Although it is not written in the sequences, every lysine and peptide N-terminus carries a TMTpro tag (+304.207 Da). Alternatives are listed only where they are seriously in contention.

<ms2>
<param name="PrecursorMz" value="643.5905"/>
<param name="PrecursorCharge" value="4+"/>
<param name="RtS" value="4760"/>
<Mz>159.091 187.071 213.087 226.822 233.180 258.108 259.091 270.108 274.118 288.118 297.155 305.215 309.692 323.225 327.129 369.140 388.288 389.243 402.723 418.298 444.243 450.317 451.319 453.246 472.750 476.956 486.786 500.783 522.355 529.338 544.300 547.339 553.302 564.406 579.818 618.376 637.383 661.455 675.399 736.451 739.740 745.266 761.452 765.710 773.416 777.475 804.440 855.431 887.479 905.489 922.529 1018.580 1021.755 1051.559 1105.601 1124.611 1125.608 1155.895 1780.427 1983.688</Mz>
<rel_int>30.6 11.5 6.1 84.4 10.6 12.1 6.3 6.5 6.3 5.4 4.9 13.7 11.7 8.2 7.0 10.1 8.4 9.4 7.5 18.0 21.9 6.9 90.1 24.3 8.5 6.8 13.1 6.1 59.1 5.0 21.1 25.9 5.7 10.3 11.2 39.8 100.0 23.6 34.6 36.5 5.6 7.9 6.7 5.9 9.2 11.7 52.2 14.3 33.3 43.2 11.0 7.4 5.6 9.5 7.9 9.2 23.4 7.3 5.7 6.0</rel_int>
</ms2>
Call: LEAGETLSAEDQTWVDAK [fairly confident, 90%]
Chemical formula: C100[13C]14H181N23[15N]4O39
Theoretical neutral mass: 2570.3361 Da
Error: -1.2 ppm
Intensity explained: 57%
Backbone bonds with an ion: 13 of 17
Precursor neutral mass: 2570.333 Da
Order not fixed by the main ion series: A9-T13
Peak identities:
451.32,y(1)
522.36,y(2)
637.38,y(3)
736.45,y(4)
922.53,y(5)
418.30,b(1)
547.34,b(2)
618.38,b(3)
675.40,b(4)
804.44,b(5)
905.49,b(6)
1018.58,b(7)
1105.60,b(8)
887.48,b(6)-H2O
187.07,internal GE
258.11,internal EAG
270.11,internal GET-H2O
288.12,internal GET
159.09,immonium W
305.22,intact tag

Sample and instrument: The peptides result from digestion with trypsin. Data were collected on Orbitrap Fusion Lumos.